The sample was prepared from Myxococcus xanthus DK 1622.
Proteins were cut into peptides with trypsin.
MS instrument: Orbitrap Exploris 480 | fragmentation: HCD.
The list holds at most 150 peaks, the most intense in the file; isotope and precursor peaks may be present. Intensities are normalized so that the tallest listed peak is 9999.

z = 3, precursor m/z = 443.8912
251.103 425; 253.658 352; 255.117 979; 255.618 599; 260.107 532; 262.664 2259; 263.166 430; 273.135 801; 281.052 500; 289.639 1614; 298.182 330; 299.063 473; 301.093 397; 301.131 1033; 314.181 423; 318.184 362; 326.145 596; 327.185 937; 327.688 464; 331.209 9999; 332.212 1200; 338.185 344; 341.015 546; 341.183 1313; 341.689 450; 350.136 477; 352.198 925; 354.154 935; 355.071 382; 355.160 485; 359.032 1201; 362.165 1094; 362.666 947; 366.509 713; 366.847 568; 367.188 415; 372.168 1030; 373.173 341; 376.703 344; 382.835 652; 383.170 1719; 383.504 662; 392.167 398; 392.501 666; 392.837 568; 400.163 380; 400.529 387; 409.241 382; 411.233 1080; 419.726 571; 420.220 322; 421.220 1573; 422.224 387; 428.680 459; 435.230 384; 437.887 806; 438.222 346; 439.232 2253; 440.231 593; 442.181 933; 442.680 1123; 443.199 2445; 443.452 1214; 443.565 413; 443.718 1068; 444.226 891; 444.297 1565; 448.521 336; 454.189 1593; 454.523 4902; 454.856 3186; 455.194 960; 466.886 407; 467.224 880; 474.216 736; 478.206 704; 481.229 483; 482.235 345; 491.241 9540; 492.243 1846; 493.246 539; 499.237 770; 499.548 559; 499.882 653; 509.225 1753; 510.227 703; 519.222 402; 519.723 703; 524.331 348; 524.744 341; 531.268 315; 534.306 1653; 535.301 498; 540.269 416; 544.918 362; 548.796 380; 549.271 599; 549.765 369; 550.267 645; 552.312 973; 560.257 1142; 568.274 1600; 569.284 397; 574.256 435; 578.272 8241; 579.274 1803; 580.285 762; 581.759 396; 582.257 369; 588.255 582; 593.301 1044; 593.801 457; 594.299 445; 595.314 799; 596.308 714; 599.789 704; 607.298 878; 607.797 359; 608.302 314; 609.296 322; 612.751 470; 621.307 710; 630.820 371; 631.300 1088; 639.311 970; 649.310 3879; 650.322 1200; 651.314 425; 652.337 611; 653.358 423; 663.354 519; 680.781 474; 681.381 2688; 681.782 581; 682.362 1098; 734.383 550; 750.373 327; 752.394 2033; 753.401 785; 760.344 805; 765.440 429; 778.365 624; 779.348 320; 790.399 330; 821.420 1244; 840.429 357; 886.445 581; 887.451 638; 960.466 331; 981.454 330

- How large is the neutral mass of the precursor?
  The value is 1328.652 Da, the product of (m/z − 1.00728) and 3.

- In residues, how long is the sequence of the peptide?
  It contains 12 residues.

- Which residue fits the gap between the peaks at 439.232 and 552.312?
  The observed gap, 113.080, agrees with the residue mass of leucine or isoleucine (L/I), 113.084.

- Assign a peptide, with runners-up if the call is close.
  LTHSIEASC[+57.0215]VGR 0.99

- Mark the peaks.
  331.209 y3, 491.241 y4, 578.272 y5, 289.639 y5²⁺, 649.310 y6, 352.198 b3, 439.232 b4, 552.312 b5, 341.183 b6²⁺, 752.394 b7, 376.703 b7²⁺, 420.220 b8²⁺, 549.765 b10²⁺, 314.181 y3-NH3, 474.216 y4-NH3, 560.257 y5-H2O, 631.300 y6-H2O, 760.344 y7-H2O, 960.466 y9-H2O, 481.229 y9-NH3²⁺, 599.789 y11-H2O²⁺, 421.220 b4-H2O, 534.306 b5-H2O, 734.383 b7-H2O, 821.420 b8-H2O, 981.454 b9-H2O, 411.233 a4, 437.887 parent-H2O³⁺, 260.107 int C[+57.0215]V, 326.145 int THS, 338.185 int HSI, 467.224 int HSIE, 332.212 y3 13C, 422.224 b4-H2O 13C, 438.222 parent-H2O³⁺ 13C, 440.231 b4 13C, 492.243 y4 13C, 493.246 y4 13C2, 579.274 y5 13C, 753.401 b7 13C

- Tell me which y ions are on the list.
  y3, y4, y5 and y6.

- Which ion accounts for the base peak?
  What appears at m/z 331.209 is y3, namely the last 3 residues (VGR), charge 1+.

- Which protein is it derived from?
  Deoxyguanosinetriphosphate triphosphohydrolase (MXAN_5163, Q1D207), residues 64 to 75.

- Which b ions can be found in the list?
  b3, b4, b5, b6, b7, b8 and b10.